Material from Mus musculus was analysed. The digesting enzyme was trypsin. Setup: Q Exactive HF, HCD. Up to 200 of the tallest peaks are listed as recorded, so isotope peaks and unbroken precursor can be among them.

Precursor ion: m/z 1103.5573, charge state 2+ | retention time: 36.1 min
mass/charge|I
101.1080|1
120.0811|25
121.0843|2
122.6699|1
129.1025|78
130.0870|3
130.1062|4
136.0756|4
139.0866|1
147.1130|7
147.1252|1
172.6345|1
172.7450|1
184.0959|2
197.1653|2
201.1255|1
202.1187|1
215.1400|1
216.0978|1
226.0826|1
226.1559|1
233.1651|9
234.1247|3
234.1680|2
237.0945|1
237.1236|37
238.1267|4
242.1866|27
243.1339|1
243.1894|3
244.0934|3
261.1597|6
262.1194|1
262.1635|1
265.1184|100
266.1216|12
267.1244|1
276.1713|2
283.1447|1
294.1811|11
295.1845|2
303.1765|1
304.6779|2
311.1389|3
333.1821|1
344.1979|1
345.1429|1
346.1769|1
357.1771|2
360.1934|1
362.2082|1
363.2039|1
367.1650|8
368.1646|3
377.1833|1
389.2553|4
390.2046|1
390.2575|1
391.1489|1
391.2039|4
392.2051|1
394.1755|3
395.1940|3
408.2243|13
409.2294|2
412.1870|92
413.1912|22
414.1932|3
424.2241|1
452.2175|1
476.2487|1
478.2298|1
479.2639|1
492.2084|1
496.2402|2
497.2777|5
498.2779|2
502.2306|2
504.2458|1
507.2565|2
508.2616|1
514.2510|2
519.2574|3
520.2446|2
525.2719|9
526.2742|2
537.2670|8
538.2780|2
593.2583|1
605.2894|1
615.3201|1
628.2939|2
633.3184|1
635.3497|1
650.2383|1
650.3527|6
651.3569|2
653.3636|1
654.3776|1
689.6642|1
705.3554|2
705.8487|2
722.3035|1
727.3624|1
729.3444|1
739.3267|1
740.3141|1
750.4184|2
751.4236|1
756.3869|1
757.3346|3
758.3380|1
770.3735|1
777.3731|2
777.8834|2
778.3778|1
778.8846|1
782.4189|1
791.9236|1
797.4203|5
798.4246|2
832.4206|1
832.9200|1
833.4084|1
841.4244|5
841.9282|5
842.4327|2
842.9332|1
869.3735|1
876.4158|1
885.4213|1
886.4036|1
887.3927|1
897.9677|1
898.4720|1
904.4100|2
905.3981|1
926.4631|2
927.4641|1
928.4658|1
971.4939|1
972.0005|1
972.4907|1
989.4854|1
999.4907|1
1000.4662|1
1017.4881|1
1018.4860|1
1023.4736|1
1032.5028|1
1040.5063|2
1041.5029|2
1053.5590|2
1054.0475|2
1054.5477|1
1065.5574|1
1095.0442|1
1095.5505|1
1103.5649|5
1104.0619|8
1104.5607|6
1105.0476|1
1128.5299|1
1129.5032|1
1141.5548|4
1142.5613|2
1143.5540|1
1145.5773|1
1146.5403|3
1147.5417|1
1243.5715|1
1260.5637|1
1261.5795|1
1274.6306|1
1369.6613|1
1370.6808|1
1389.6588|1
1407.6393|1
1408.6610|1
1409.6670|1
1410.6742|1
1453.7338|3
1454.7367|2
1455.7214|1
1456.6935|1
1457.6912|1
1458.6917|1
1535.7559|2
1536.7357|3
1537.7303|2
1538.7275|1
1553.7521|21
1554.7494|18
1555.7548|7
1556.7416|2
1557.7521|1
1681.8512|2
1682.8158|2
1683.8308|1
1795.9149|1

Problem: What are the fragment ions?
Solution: y1 = 147.1130; y2 = 294.1811; y3 = 408.2243; y4 = 537.2670; y5 = 650.3527; y6 = 797.4203; y7 = 926.4631; y8 = 1040.5063; y9 = 1141.5548; y10 = 1369.6613; y11 = 1456.6935; y12 = 1553.7521; y12++ = 777.3731; y13 = 1681.8512; y13++ = 841.4244; y14++ = 897.9677; y15++ = 971.4939; b2 = 265.1184; b3 = 412.1870; b4 = 525.2719; b5 = 653.3636; b6 = 750.4184; b8 = 1065.5574; b11++ = 705.3554; y1-H2O = 129.1025; y1-NH3 = 130.0870; y2-H2O = 276.1713; y4-H2O = 519.2574; y4-NH3 = 520.2446; y5-NH3 = 633.3184; y8-NH3 = 1023.4736; y12-NH3 = 1536.7357; y13-H2O++ = 832.4206; b3-H2O = 394.1755; b4-H2O = 507.2565; b5-H2O = 635.3497; b12-NH3++ = 770.3735; a2 = 237.1236; a4 = 497.2777; precursor-NH3++ = 1095.0442; precursor++ = 1103.5649; LE-CO internal = 215.1400; TN internal = 216.0978; NE-H2O internal = 226.0826; KP internal = 226.1559; FL-CO internal = 233.1651; NF-CO internal = 234.1247; LK internal = 242.1866; LE internal = 243.1339; NE internal = 244.0934; FL internal = 261.1597; NF internal = 262.1194; YF-CO internal = 283.1447; YF internal = 311.1389; TNE internal = 345.1429; LEN internal = 357.1771; FLK internal = 389.2553; EFL internal = 390.2046; YFL internal = 424.2241; TNEF internal = 492.2084; NEFL internal = 504.2458; PSK[Succinyl]T internal = 514.2510; PSK[Succinyl]TN internal = 628.2939; PSK[Succinyl]TNE internal = 757.3346; imm. K = 101.1080; imm. F = 120.0811; imm. Y = 136.0756; imm. F isotope = 121.0843; y1-H2O isotope = 130.1062; FL-CO internal isotope = 234.1680; a2 isotope = 238.1267; LK internal isotope = 243.1894; FL internal isotope = 262.1635; b2 isotope = 266.1216; b2 2nd isotope = 267.1244; y2 isotope = 295.1845; FLK internal isotope = 390.2575; y3 isotope = 409.2294; b3 isotope = 413.1912; b3 2nd isotope = 414.1932; a4 isotope = 498.2779; b4-H2O isotope = 508.2616; b4 isotope = 526.2742; y5 isotope = 651.3569; b6 isotope = 751.4236; PSK[Succinyl]TNE internal isotope = 758.3380; y6 isotope = 798.4246; y13-H2O++ isotope = 832.9200; y13++ isotope = 841.9282; y13++ 2nd isotope = 842.4327; y13++ 3rd isotope = 842.9332; y14++ isotope = 898.4720; y7 isotope = 927.4641; y7 2nd isotope = 928.4658; y15++ isotope = 972.0005; y8 isotope = 1041.5029; precursor-NH3++ isotope = 1095.5505; precursor++ isotope = 1104.0619; precursor++ 2nd isotope = 1104.5607; y9 isotope = 1142.5613; y11 isotope = 1457.6912; y11 2nd isotope = 1458.6917; y12-NH3 isotope = 1537.7303; y12-NH3 2nd isotope = 1538.7275; y12 isotope = 1554.7494; y12 2nd isotope = 1555.7548

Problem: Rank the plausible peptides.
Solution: TYFLKPSK[Succinyl]TNEFLENFK
ID confidence: 99%